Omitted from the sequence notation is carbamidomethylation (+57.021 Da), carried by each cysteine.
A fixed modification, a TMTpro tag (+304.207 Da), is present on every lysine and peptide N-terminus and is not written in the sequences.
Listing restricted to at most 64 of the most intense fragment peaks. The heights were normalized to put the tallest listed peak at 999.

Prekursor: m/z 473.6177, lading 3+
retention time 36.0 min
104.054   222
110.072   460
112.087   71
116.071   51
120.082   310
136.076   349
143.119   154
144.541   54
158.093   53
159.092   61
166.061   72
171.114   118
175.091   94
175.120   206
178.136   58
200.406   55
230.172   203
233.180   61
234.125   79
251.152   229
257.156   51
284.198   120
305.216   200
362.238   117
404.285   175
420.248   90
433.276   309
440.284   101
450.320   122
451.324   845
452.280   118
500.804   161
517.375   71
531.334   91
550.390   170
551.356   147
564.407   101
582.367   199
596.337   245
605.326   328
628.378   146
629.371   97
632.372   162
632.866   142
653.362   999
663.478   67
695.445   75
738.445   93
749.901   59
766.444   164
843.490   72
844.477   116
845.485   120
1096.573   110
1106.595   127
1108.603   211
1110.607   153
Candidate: GAYGLAMK (0.99)
Modifications: only the fixed ones
Elemental formula: C52[13C]14H109N11[15N]4O16S
Monoisotopic mass: 1417.8249 Da
Error: +4.5 ppm
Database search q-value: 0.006
Order not shown by the fragments: none
Peak assignments: imm(M) 104.054 | imm(Y) 136.076 | cleaved tag 305.216 | b1 362.238 | b2 433.276 | y1 451.324 | y2 582.367 | b3 596.337 | b4 653.362 | b5 766.444

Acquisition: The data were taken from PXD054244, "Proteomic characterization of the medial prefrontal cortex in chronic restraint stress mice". Origin (species): Mus musculus. Recorded for this sample: material: medial prefrontal cortex. Digestion protease: trypsin. Measurements were performed with Orbitrap Fusion Lumos as the instrument.